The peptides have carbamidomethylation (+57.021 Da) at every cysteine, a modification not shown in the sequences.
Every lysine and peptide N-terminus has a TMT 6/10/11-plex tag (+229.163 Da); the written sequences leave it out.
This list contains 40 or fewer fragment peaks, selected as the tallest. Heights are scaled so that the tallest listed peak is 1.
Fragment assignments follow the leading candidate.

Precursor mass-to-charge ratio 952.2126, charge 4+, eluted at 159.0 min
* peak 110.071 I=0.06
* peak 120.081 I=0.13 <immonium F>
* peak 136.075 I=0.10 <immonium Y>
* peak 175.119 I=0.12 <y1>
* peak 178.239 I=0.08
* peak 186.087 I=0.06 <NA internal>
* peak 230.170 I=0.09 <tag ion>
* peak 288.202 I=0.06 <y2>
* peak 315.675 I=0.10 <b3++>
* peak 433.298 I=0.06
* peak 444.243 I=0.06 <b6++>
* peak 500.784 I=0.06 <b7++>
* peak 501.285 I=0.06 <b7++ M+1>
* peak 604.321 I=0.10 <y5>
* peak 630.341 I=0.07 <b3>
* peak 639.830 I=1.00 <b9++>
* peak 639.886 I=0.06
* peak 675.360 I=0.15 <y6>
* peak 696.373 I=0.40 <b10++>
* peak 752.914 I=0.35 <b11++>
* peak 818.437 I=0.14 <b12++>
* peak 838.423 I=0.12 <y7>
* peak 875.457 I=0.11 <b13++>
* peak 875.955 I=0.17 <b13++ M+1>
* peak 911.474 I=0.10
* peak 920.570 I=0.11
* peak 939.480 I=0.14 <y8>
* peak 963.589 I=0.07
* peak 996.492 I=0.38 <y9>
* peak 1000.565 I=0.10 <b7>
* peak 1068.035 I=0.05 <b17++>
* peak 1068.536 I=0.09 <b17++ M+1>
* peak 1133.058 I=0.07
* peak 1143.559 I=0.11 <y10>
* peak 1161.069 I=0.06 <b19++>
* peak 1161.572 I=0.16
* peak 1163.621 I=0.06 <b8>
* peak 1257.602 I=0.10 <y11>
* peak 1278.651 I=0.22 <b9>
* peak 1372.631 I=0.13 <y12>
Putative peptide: REDSVALYDIIMNAGQEEGIDNFGTYAMNALR
P(correct): 99%
Also possible: none in contention
Mods: only the fixed ones
Formula: C161[13C]4H258N43[15N]O55S2
Calculated mass: 3804.8290 Da
Matched intensity: 86%
Bonds covered: 21 of 31
Source protein: Dimethylglycine dehydrogenase (DMGDH, A0ABI7YBQ1)
Protein positions: 686-717
Organism: Felis catus
Residues whose order the peaks leave open: R1-D3, S4-A6, A14-E17, E18-G19, M28-A30

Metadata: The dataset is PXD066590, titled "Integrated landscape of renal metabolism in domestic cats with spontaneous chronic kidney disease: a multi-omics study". The sample derives from Felis catus. Conditions of this sample: material: kidney medulla. Digestion was done with trypsin. Instrument | Orbitrap Fusion Lumos.